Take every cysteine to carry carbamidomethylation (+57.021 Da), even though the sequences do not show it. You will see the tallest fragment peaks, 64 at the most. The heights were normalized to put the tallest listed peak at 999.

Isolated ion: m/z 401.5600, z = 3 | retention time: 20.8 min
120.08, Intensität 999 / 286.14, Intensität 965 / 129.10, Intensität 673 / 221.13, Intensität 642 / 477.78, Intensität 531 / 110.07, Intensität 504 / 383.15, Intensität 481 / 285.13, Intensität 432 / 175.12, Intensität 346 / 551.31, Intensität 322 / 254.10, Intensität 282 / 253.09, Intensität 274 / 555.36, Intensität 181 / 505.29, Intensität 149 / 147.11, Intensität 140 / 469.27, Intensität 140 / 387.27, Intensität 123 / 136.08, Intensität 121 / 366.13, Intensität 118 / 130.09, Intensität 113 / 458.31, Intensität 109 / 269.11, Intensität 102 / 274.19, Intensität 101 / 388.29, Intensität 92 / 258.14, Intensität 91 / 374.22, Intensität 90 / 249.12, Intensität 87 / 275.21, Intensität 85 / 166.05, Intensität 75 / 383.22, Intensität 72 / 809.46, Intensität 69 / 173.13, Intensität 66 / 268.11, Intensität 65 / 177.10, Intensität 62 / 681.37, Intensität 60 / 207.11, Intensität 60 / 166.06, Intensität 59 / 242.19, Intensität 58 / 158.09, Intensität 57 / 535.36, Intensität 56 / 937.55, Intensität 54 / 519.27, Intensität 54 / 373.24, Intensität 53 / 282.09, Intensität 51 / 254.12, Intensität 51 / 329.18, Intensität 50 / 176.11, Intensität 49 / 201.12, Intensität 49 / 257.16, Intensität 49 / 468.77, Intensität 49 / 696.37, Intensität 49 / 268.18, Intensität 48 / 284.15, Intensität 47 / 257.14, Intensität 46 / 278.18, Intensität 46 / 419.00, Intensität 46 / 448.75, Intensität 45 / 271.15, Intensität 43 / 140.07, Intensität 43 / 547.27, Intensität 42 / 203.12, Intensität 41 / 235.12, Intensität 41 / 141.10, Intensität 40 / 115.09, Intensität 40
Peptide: TFNREPAIVR 99%
Elemental formula: C53H87N17O15
Calculated monoisotopic mass: 1201.6568 Da
Error: +1.2 ppm
Cleavages seen: 8 of 9
From protein: Deoxyribonuclease-1 (DNASE1, P24855)
Location: 130-139
Species: Homo sapiens
Measured neutral mass: 1201.658 Da
Annotated peaks: 175.12 = y1, 274.19 = y2, 387.27 = y3, 458.31 = y4, 555.36 = y5, 278.18 = y5²⁺, 477.78 = y8²⁺, 551.31 = y9²⁺, 249.12 = b2, 519.27 = b4, 158.09 = y1-NH3, 257.16 = y2-NH3, 468.77 = y8-H2O²⁺, 221.13 = a2, 547.27 = int(FNRE), 120.08 = imm F

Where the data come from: Organism(s): Homo sapiens. Recorded for this sample: material: urine; clinical group: healthy; extract: protein fraction (ultrafiltration retentate, digested); fraction: fraction 7-9; method: LC-MS/MS, Q Exactive. Fragmentation method: HCD.